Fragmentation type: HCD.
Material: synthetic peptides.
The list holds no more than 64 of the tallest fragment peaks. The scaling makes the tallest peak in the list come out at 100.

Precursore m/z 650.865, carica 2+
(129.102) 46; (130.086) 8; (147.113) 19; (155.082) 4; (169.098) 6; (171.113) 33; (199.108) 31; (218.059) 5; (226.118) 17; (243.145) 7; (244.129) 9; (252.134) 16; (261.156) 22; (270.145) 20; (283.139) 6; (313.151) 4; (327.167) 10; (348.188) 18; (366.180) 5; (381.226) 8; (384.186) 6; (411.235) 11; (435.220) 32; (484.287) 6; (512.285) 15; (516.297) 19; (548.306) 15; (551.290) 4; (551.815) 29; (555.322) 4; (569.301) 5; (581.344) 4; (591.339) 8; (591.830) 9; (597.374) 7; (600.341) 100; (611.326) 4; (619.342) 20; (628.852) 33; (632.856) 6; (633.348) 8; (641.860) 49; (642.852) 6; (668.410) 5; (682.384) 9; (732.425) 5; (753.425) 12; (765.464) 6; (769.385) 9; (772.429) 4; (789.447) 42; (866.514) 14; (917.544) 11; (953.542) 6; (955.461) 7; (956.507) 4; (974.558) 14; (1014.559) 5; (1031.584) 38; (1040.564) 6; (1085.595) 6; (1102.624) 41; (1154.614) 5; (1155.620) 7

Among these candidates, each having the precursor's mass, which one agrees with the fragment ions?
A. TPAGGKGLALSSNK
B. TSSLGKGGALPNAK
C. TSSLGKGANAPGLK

Answer A: TPAGGKGLALSSNK. Tally of matched b and y ions: 26 for A, 3 for B and 3 for C.

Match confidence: secure
Matched peaks:
129.102  y1-H2O
130.086  y1-NH3
147.113  y1
169.098  int(PA)
171.113  a2
199.108  b2
226.118  int(PAG)
243.145  y2-H2O
244.129  y2-NH3
252.134  b3-H2O
261.156  y2
270.145  b3
283.139  int(PAGG)
327.167  b4
348.188  y3
366.180  b5-H2O
384.186  b5
411.235  int(PAGGK)
435.220  y4
484.287  a6
512.285  b6
516.297  y11 2+
548.306  y5
551.290  b7-H2O
551.815  y12 2+
569.301  b7
591.339  y13-H2O 2+
591.830  y13-NH3 2+
600.341  y13 2+
619.342  y6
641.860  parent-H2O 2+
682.384  b8
732.425  y7
753.425  b9
789.447  y8
866.514  b10
917.544  y9
953.542  b11
974.558  y10
1014.559  y11-NH3
1031.584  y11
1085.595  y12-NH3
1102.624  y12
1154.614  b13
1155.620  b13 M+1